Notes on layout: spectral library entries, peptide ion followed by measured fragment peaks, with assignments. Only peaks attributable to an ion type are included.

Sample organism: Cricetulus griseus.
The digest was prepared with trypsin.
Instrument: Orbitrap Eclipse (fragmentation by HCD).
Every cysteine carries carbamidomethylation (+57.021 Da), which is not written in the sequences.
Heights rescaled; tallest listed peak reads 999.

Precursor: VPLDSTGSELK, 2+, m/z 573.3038
pic 1046.531 / 176 y10
pic 949.479 / 423 y9
pic 886.412 / 40 b9
pic 868.397 / 32 b9-H2O
pic 836.397 / 501 y8
pic 818.388 / 24 y8-H2O
pic 721.371 / 150 y7
pic 634.337 / 67 y6
pic 533.290 / 46 y5
pic 523.770 / 999 y10++
pic 514.767 / 44 y10-H2O++
pic 326.172 / 84 int(PLD)
pic 260.196 / 122 y2
pic 258.144 / 26 y5-H2O++
pic 197.128 / 229 b2
pic 169.133 / 174 a2
pic 147.112 / 199 y1
pic 130.086 / 83 y1-NH3
pic 129.102 / 241 y1-H2O
How sure: near certain

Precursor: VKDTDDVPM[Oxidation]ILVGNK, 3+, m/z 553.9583
pic 1017.465 / 78 b9
pic 887.499 / 336 y8
pic 823.501 / 194 y8-CH4SO
pic 790.452 / 130 y7
pic 773.361 / 369 b7
pic 755.356 / 105 b7-H2O
pic 674.294 / 543 b6
pic 643.408 / 407 y6
pic 559.270 / 77 b5
pic 530.330 / 333 y5
pic 509.240 / 132 b9++
pic 447.138 / 94 int(DTDD)
pic 444.254 / 999 b4
pic 417.247 / 348 y4
pic 358.179 / 102 int(PM[Oxidation]I)
pic 343.192 / 94 b3
pic 318.177 / 256 y3
pic 245.095 / 247 int(PM[Oxidation])
pic 228.172 / 67 b2
How sure: near certain